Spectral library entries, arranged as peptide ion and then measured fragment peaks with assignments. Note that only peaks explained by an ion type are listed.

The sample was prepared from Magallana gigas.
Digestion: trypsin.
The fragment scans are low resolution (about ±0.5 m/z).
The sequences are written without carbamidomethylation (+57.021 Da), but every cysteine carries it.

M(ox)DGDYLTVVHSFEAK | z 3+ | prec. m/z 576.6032
218.17 18 y2
263.21 6 b2
435.26 14 b4
509.47 41 y9^2+
565.49 100 b10-H2O^2+ or y10^2+
647.56 40 y11^2+
718.41 16 y6
733.66 85 y13^2+
756.13 33 b13^2+
791.11 26 y14^2+
817.46 8 y7
Est. probability: 0.99

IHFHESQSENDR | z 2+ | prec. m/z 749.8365
251.18 20 b2
398.24 33 b3
404.21 8 y3
507.24 9 a4
533.26 7 y4
535.21 7 b4
551.35 10 y9^2+
603.21 12 y5-NH3
620.24 20 y5
624.89 62 y10^2+
664.32 22 b5
684.48 11 y11-H2O^2+
693.45 66 y11^2+
740.98 100 parent-H2O^2+
835.33 40 y7
836.31 13 y7 isotope
879.38 8 b7
964.32 35 y8
965.29 18 y8 isotope
1101.37 58 y9
1102.49 27 y9 isotope
1248.47 69 y10
1249.44 34 y10 isotope
1324.53 16 b11
1325.48 9 b11 isotope
Est. probability: 0.99

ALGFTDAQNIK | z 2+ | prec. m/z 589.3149
242.21 10 b3 or y2-H2O
361.28 16 a4
374.38 8 y3
389.28 12 b4
490.26 9 b5
497.31 12 y9^2+
573.37 16 y5
580.14 100 parent-H2O^2+
688.43 24 y6
772.45 8 y7-NH3
789.42 54 y7
790.37 18 y7 isotope
936.47 20 y8
993.46 49 y9
994.49 15 y9 isotope
1031.45 9 b10
Est. probability: 0.99

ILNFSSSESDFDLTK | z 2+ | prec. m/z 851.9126
488.32 23 b4
795.50 50 y14^2+
825.27 100 y7
826.31 47 y7 isotope
954.45 49 y8
955.49 24 y8 isotope
1041.44 72 y9
1042.49 33 y9 isotope
1128.51 84 y10
1129.47 64 y10 isotope
1215.47 99 y11
1216.51 68 y11 isotope
1362.58 36 y12
1476.61 30 y13
Est. probability: 0.99

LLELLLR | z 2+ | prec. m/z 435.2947
175.15 3 y1
199.17 24 a2
227.22 24 b2
288.27 8 y2
356.30 8 b3
401.34 11 y3
402.39 2 y3 isotope
426.42 7 parent-H2O^2+
469.32 6 b4
470.31 1 b4 isotope
514.37 16 y4
515.39 3 y4 isotope
582.36 6 b5
583.34 2 b5 isotope
643.44 100 y5
644.42 25 y5 isotope
695.49 3 b6
756.50 3 y6
757.47 1 y6 isotope
Est. probability: 0.98